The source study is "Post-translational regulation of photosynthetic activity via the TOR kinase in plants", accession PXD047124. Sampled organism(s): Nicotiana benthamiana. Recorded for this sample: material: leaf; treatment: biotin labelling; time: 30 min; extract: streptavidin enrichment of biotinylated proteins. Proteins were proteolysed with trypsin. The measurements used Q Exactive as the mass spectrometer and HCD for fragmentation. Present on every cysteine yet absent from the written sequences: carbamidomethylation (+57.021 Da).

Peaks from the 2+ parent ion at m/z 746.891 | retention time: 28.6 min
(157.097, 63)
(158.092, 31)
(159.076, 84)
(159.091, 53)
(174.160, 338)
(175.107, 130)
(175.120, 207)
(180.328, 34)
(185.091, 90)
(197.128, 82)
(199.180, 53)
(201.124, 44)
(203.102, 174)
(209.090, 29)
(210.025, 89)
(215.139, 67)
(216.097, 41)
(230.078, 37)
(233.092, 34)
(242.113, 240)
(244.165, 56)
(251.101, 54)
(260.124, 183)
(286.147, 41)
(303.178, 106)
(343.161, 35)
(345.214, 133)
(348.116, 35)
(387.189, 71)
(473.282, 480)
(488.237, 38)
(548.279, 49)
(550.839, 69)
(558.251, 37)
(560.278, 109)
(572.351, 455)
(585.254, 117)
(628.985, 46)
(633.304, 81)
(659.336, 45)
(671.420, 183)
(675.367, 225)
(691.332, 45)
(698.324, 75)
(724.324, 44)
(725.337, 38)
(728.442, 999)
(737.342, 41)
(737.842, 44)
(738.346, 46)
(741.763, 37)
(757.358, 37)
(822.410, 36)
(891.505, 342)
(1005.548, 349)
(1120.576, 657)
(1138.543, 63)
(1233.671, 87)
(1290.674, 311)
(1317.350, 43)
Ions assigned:
int(GV): 157.097
y1-17: 158.092
int(TG): 159.076
a2: 175.107
y1: 175.120
b2-18: 185.091
b2: 203.102
int(DN): 230.078
b3-18: 242.113
b3: 260.124
y2: 303.178
int(LDN): 343.161
int(TGLD): 387.189
y4: 473.282
b5: 488.237
y5: 572.351
b6-17: 585.254
y6: 671.420
y7: 728.442
y8: 891.505
y9: 1005.548
y10: 1120.576
y11: 1233.671
y12: 1290.674
Peptide candidates:
  TTGLDNYGVVGLQR	99%
PTMs: none; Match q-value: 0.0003; Residues whose order the peaks leave open: G11-L12